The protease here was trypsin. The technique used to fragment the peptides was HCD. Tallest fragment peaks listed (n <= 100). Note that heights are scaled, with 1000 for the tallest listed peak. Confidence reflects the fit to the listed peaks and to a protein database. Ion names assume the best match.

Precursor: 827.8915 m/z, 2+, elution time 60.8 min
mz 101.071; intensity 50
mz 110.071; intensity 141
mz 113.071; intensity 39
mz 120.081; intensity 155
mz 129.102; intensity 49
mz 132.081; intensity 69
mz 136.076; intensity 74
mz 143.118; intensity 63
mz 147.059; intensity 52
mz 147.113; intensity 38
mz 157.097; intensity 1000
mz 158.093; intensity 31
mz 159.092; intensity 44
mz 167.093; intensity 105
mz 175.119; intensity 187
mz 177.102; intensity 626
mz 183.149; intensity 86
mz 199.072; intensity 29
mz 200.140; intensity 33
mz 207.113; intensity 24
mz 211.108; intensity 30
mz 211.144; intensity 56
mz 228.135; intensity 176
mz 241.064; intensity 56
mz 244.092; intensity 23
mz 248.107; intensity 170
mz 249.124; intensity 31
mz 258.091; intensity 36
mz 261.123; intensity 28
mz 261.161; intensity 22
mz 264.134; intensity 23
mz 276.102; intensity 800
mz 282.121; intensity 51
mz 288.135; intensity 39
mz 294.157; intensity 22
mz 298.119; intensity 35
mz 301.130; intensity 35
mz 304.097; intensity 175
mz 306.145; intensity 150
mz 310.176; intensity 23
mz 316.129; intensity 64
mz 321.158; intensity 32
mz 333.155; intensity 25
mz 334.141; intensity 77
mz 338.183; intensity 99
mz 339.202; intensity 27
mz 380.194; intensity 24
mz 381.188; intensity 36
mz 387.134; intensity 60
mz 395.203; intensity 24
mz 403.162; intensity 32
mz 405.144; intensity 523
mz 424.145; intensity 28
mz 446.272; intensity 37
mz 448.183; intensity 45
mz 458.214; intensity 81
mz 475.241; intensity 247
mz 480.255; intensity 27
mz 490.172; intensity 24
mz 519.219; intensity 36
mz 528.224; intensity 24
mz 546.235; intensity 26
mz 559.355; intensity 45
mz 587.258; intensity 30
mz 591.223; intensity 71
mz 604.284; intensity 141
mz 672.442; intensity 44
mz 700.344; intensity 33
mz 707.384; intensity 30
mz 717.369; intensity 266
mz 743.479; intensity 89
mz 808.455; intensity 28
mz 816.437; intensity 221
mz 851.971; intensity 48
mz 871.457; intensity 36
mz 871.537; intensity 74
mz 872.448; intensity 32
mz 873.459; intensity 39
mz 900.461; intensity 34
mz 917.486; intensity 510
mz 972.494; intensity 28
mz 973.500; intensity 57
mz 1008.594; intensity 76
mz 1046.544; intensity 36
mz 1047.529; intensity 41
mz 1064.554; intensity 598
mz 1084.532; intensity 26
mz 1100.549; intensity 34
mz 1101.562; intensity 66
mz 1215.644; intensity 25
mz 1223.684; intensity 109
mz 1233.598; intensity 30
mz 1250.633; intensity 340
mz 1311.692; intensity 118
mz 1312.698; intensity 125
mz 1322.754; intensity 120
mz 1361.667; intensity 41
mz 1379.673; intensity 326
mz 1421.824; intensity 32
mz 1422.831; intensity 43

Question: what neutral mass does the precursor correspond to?
In daltons, 1653.768, from (m/z − 1.00728) × 2.

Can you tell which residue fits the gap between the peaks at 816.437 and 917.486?
The step is 101.049; threonine (T) has residue mass 101.048 and matches it.

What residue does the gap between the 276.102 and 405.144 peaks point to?
A residue mass of 129.043, that of glutamate (E), matches the observed gap of 129.042.

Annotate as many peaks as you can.
H immonium at 110.071 | F immonium at 120.081 | Y immonium at 136.076 | y1-NH3 at 158.093 | W immonium at 159.092 | y1 at 175.119 | a2 at 248.107 | int. FT at 249.124 | b2-H2O at 258.091 | b2 at 276.102 | int. EW-CO at 288.135 | int. EW-H2O at 298.119 | int. HY at 301.130 | int. EW at 316.129 | y2-NH3 at 321.158 | y2 at 338.183 | int. LEH at 380.194 | b3-H2O at 387.134 | b3 at 405.144 | y3-NH3 at 458.214 | y3 at 475.241 | y4-NH3 at 587.258 | b4 at 591.223 | y4 at 604.284 | y5-NH3 at 700.344 | y5 at 717.369 | y6 at 816.437 | y7-NH3 at 900.461 | y7 at 917.486 | y8-H2O at 1046.544 | y8-NH3 at 1047.529 | y8 at 1064.554 | y9-NH3 at 1233.598 | y9 at 1250.633 | y10-H2O at 1361.667 | y10 at 1379.673

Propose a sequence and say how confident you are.
(+43.01)-TMEWFTVLEHYR
Certainty: 0.99
Could also be: none found

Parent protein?
Myosin-binding protein C, cardiac-type (MYBPC3, Q14896), residues 1109 to 1120.

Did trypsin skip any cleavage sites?
No missed cleavages.

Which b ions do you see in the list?
b2, b3 and b4.

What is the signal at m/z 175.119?
The peak at m/z 175.119 comes from y1, that is, the last residue (R), charge 1+.